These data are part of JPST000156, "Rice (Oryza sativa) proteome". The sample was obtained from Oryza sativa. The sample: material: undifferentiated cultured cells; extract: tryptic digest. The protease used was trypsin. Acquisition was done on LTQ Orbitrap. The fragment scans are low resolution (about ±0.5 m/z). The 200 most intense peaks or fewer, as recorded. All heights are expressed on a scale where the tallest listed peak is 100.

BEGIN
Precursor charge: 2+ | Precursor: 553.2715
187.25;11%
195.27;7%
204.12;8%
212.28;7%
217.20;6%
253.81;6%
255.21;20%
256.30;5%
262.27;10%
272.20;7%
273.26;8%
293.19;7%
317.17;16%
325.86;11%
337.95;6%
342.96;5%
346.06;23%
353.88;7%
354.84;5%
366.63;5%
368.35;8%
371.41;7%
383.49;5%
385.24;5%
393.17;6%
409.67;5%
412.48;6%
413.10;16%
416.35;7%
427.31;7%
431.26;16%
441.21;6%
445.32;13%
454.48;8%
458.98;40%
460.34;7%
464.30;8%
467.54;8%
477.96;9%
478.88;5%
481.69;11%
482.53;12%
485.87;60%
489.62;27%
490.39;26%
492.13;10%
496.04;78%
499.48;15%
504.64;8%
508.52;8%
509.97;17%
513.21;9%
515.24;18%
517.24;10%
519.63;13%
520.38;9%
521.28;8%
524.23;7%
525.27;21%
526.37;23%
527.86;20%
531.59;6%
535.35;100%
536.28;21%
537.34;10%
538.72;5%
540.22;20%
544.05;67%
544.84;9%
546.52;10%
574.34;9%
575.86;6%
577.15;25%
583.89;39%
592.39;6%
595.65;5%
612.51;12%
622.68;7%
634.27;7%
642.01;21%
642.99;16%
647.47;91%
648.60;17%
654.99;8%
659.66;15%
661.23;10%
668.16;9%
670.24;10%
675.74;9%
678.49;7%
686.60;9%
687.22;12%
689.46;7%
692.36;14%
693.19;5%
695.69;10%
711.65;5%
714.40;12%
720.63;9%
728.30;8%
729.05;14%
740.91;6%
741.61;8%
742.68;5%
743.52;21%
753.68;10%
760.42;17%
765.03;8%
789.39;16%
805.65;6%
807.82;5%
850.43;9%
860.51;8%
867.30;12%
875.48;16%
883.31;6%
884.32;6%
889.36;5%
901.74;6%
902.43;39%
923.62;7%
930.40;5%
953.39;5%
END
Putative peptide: DDDLTTQIGK (0.99)
Modified residues: none | Formula: C45H76N12O20 | Calculated monoisotopic mass: 1104.5299 Da | Precursor mass error: -1.3 ppm | Intensity explained: 28% | Bonds covered: 7 of 9 | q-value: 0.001 | Measured neutral mass: 1104.528 Da | Stretches of unproven order: G9-K10
Peak labels:
y2+	204.12
y3+	317.17
y4+	445.32
y6+	647.47
y7+	760.42
y8+	875.48
y9++	496.04
b3+	346.06
b4+	458.98
b6+	661.23
b7+	789.39
b8+	902.43
y4-H2O+	427.31
b4-H2O+	441.21
b8-H2O+	884.32
precursor-H2O++	544.05
y6+ M+1	648.60